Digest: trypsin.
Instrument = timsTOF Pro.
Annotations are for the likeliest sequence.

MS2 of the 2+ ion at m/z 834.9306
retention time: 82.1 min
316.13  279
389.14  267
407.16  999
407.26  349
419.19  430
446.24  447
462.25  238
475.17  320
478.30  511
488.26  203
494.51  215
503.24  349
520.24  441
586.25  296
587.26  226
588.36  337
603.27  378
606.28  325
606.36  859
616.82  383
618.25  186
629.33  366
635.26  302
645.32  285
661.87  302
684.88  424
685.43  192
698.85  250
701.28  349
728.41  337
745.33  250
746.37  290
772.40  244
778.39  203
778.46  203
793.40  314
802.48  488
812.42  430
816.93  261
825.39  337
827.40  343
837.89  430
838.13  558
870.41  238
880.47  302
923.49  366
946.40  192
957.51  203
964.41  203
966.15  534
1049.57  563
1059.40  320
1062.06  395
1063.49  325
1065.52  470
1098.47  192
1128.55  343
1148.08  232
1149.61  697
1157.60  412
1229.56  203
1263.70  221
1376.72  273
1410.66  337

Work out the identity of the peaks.
389.14 -> b3-H2O; 407.16 -> b3; 407.26 -> y3; 446.24 -> int VQAF; 478.30 -> y4; 520.24 -> b4; 603.27 -> b5-H2O; 606.36 -> y5; 946.40 -> b8-H2O; 964.41 -> b8; 1063.49 -> b9; 1149.61 -> y10; 1376.72 -> y12

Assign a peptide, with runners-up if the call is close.
EYNITDDLVQAFLK
Chance of being right: 0.99